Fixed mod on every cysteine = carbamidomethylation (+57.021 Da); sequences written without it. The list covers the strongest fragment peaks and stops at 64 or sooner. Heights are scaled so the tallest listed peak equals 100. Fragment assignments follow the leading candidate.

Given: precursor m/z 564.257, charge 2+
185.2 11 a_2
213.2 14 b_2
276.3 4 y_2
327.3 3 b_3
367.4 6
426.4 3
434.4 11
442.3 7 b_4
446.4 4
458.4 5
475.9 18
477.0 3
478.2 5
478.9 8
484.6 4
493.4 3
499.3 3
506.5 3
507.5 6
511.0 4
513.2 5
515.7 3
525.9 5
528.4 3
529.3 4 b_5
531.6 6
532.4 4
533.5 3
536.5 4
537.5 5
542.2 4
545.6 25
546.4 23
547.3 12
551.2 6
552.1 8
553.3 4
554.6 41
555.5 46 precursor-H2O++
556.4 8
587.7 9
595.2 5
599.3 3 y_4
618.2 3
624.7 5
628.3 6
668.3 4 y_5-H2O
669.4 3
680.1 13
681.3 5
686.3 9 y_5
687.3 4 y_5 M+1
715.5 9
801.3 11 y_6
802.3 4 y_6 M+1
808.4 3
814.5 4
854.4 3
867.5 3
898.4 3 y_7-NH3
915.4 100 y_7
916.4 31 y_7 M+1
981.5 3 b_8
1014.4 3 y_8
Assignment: LVNDSCYEK
P(correct): 0.99
Modified residues: only the fixed ones | Explained intensity: 45% | Backbone bonds with an ion: 7 of 8 | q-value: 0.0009 | Observed mass: 1126.499 Da | Residues whose order the peaks leave open: C6-Y7

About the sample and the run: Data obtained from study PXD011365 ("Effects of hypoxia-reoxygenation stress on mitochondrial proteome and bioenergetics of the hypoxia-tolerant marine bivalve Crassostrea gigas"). Source organism: Magallana gigas. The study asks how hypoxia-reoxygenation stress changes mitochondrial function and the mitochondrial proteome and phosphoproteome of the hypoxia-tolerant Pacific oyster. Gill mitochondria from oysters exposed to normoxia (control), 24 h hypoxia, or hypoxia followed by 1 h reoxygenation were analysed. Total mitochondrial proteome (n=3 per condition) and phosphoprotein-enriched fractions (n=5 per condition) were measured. Recorded for this sample: material: gill mitochondria; extract: phosphoprotein-enriched mitochondrial proteins. Digest: trypsin. Fragments were measured at unit resolution, so match them within 0.5 m/z.